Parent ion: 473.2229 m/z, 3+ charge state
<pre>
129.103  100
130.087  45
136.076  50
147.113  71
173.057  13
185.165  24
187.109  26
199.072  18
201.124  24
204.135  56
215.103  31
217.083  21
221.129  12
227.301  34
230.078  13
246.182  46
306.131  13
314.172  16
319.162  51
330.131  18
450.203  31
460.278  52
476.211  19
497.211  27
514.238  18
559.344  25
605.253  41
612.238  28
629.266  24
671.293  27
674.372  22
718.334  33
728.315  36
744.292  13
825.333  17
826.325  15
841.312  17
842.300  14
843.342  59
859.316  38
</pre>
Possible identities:
1) QRGGDDDDVDVVK: 0.99
Mods: none
Formula: C56H92N18O25
Share of listed intensity explained: 48%
Bonds covered: 7 of 12
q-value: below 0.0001
Precursor neutral mass: 1416.647 Da
Order taken from the database: Q1-D5, D10-V11
Interpreted peaks: 147.113 = y1+; 246.182 = y2+; 460.278 = y4+; 559.344 = y5+; 674.372 = y6+; 514.238 = b5+; 629.266 = b6+; 744.292 = b7+; 859.316 = b8+; 129.103 = y1-H2O+; 130.087 = y1-NH3+; 497.211 = b5-NH3+; 612.238 = b6-NH3+; 306.131 = b6-H2O++; 841.312 = b8-H2O+; 842.300 = b8-NH3+; 230.078 = internal-GGD; 314.172 = internal-VDV; 330.131 = internal-DDV

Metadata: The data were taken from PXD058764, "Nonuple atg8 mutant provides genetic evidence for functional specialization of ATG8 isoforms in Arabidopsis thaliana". In terms of species, the sample is from Arabidopsis thaliana. Sample details: strain: Col-0; material: seedlings, 7-day-old; extract: streptavidin pull-down of biotinylated proteins, on-bead trypsin digest. Proteins were digested with trypsin. Fragmentation: HCD; instrument: Orbitrap Exploris 480.